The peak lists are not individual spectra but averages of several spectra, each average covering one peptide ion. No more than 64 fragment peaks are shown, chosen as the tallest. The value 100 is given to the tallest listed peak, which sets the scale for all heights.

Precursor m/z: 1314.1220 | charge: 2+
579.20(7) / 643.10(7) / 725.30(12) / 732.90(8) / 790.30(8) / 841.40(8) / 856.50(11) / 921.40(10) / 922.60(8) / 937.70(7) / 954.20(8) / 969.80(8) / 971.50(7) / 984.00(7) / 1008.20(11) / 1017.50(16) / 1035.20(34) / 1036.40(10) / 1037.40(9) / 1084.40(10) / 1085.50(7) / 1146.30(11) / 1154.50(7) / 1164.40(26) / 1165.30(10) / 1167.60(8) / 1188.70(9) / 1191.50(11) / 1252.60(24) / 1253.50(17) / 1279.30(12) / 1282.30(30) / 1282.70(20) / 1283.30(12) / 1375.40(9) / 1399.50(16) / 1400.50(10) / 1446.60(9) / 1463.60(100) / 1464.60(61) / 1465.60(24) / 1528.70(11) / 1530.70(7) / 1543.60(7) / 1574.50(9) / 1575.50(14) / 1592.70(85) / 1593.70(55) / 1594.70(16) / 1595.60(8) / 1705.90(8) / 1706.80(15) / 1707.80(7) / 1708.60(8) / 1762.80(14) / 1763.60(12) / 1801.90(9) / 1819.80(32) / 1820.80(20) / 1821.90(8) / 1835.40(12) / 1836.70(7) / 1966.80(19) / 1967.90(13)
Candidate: GM[+15.9949]DVLEFGGIEPNPAYETLM[+15.9949]NAVK
Estimated probability: 90%
Alternatives: none
PTMs: oxidation on M2 and oxidation on M20
Chemical formula: C115H179N27O39S2
Theoretical neutral mass: 2626.2295 Da
Intensity explained: 62%
Bond coverage: 10 of 23
Protein: NADPH-dependent aldehyde reductase YqhD (yqhD, Q46856)
Protein positions: 56-79
Species: Escherichia coli
Assignments: 643.10 b6-H2O; 790.30 b7-H2O; 921.40 y8; 984.00 y18^2; 1017.50 b10-H2O; 1035.20 b10; 1084.40 y9; 1085.50 y9 M+1; 1154.50 y21^2; 1164.40 b11; 1165.30 b11 M+1; 1252.60 y11; 1253.50 y11 M+1; 1375.40 b13; 1446.60 y13-NH3; 1463.60 y13; 1464.60 y13 M+1; 1543.60 b15; 1592.70 y14; 1593.70 y14 M+1; 1705.90 y15; 1706.80 b16; 1707.80 b16 M+1; 1762.80 y16; 1819.80 y17; 1820.80 y17 M+1; 1966.80 y18; 1967.90 y18 M+1

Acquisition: Sample organism: Escherichia coli. These are CID spectra. Fragments were measured at unit resolution, so match them within 0.5 m/z.